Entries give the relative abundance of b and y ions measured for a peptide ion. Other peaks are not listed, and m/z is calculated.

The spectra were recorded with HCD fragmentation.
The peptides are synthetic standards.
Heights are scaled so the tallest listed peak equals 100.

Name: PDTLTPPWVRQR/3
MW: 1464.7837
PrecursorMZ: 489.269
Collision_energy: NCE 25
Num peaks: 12
175.119 1 y1
213.087 25 b2
314.135 12 b3
421.243 1 y6^2
427.219 4 b4
469.770 47 y7^2
520.293 57 y8^2
528.266 3 b5
576.835 29 y9^2
627.359 100 y10^2
684.873 87 y11^2
938.532 1 y7

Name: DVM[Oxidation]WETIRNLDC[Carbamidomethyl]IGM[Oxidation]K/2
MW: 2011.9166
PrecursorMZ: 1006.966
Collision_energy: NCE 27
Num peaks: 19
147.113 18 y1
215.103 14 b2
294.148 21 y2
351.170 64 y3
362.138 22 b3
464.254 14 y4
624.284 81 y5
826.400 24 y13^2
860.395 13 b14^2
899.918 33 y14^2
949.452 40 y15^2
966.438 65 y8
1122.539 15 y9
1274.620 17 b10
1336.671 25 y11
1389.647 100 b11
1549.677 13 b12
1651.793 16 y13
1662.761 48 b13

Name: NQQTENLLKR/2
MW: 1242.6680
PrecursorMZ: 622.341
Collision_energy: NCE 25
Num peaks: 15
175.119 25 y1
243.109 55 b2
303.214 13 y2
371.167 20 b3
416.298 14 y3
472.215 9 b4
501.291 23 y8^2
529.382 4 y4
565.320 24 y9^2
643.425 23 y5
772.468 29 y6
828.385 4 b7
873.515 88 y7
941.469 3 b8
1001.574 100 y8

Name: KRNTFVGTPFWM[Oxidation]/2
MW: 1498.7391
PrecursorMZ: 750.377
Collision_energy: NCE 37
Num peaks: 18
166.053 67 y1
285.203 5 b2
352.133 100 y2
399.246 4 b3
402.230 2 b7^2
452.754 5 b8^2
499.201 10 y3
500.294 4 b4
501.280 8 b9^2
574.814 4 b10^2
596.254 46 y4
647.362 16 b5
746.431 25 b6
803.452 21 b7
904.500 37 b8
1001.553 5 b9
1148.621 51 b10
1334.700 6 b11

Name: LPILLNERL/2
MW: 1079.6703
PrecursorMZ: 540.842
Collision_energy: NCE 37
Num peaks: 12
132.102 1 y1
211.144 43 b2
288.203 7 y2
324.228 15 b3
417.246 3 y3
437.312 3 b4
484.300 6 y8^2
531.289 24 y4
644.373 55 y5
757.457 100 y6
870.541 50 y7
967.594 19 y8

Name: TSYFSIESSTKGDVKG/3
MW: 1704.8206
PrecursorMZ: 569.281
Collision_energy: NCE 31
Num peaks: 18
189.087 48 b2
204.134 29 y2
303.203 49 y3
352.150 10 b3
439.733 7 y9^2
475.251 13 y5
504.254 12 y10^2
560.796 32 y11^2
604.312 100 y12^2
677.846 78 y13^2
704.394 6 y7
759.378 48 y14^2
791.426 14 y8
802.894 15 y15^2
878.458 31 y9
1007.500 49 y10
1120.584 10 y11
1207.616 15 y12

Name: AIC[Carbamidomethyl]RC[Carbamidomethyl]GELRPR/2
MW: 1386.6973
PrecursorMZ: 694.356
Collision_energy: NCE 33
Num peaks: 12
175.119 33 y1
272.172 78 y2
501.260 32 b4
541.357 66 y4
558.774 53 b9^2
602.295 25 y9^2
607.300 18 b10^2
661.291 19 b5
847.355 100 b7
887.452 13 y7
960.439 24 b8
1116.540 23 b9

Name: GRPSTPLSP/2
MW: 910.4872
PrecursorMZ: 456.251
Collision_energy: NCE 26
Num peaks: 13
116.071 91 y1
203.103 63 y2
214.130 3 b2
250.135 1 b5^2
298.661 13 b6^2
355.203 13 b7^2
398.215 1 b4
398.719 30 b8^2
413.239 3 y4
499.262 22 b5
698.372 1 y7
709.399 76 b7
796.431 100 b8

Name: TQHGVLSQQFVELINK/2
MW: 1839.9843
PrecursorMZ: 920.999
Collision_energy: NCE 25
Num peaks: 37
147.113 4 y1
230.114 5 b2
261.156 26 y2
367.172 21 b3
374.240 11 y3
424.194 7 b4
487.324 12 y4
490.251 1 b9^2
523.262 23 b5
563.786 3 b10^2
613.320 3 b11^2
616.366 11 y5
636.346 18 b6
677.841 15 b12^2
715.435 4 y6
723.378 4 b7
734.383 12 b13^2
790.925 3 b14^2
806.446 100 y14^2
847.947 2 b15^2
851.437 3 b8
862.503 5 y7
870.476 1 y15^2
979.496 5 b9
990.562 5 y8
1118.620 4 y9
1126.564 5 b10
1205.652 17 y10
1225.632 8 b11
1318.737 20 y11
1354.675 8 b12
1417.805 4 y12
1467.759 8 b13
1474.826 18 y13
1580.843 12 b14
1611.885 4 y14
1694.886 2 b15

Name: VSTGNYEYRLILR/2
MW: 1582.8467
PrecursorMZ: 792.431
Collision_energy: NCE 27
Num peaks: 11
175.119 100 y1
288.203 8 y2
417.271 32 y6^2
514.371 8 y4
648.833 7 b11^2
699.380 25 y11^2
742.896 8 y12^2
751.326 11 b7
833.536 27 y6
1296.658 9 b11
1409.742 53 b12

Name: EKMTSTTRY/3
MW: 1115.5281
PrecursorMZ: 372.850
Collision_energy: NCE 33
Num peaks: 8
182.081 11 y1
258.145 10 b2
338.182 20 y2
389.185 9 b3
439.230 100 y3
540.278 78 y4
627.310 21 y5
728.357 6 y6

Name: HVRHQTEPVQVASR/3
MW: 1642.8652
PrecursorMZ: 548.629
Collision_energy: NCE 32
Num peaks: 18
175.119 17 y1
237.135 13 b2
329.680 22 b5^2
333.188 8 y3
378.722 32 y7^2
380.204 28 b6^2
432.257 21 y4
444.725 100 b7^2
493.252 29 b8^2
530.295 14 b4
542.786 9 b9^2
560.315 46 y5
606.815 16 b10^2
659.383 12 y6
704.376 30 y12^2
753.910 25 y13^2
756.436 93 y7
888.443 32 b7